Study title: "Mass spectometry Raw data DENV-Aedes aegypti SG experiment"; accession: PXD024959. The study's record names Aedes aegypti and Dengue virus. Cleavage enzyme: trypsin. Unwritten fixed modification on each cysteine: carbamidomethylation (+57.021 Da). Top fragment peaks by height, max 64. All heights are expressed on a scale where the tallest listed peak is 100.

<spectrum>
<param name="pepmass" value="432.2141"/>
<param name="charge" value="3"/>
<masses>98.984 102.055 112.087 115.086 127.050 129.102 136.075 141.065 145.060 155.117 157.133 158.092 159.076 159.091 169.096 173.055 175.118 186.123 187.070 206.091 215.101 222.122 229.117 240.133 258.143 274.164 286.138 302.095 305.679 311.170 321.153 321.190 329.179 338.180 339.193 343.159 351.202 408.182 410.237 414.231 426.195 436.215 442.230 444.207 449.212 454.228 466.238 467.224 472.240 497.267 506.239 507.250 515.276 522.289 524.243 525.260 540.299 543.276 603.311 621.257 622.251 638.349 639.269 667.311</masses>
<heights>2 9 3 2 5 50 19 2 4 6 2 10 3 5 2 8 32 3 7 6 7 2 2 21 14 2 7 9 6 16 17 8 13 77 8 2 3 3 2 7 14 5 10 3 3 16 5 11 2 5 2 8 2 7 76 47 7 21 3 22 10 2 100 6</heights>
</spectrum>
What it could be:
1. EKVDAIDGEYR, almost certain
Modified residues: none | Formula: C55H87N15O21 | Precursor error: +0.3 ppm | Explained intensity: 70% | Bond coverage: 8 of 10 | Residues the ladder does not order: E1-K2, V3-D4
Assigned peaks:
102.06,a1
112.09,immonium R-NH3
136.08,immonium Y
145.06,internal DG-CO
158.09,y1-NH3
159.08,internal DA-CO
173.06,internal DG
175.12,y1
187.07,internal DA
215.10,internal VD
229.12,internal ID
240.13,b2-H2O
258.14,b2
286.14,internal VDA
302.10,internal DGE
321.15,y2-NH3
338.18,y2
414.23,internal KVDA
449.21,y3-H2O
454.23,b4-H2O
467.22,y3
472.24,b4
515.28,a5
524.24,y4
525.26,b5-H2O
543.28,b5
621.26,y5-H2O
638.35,b6-H2O
639.27,y5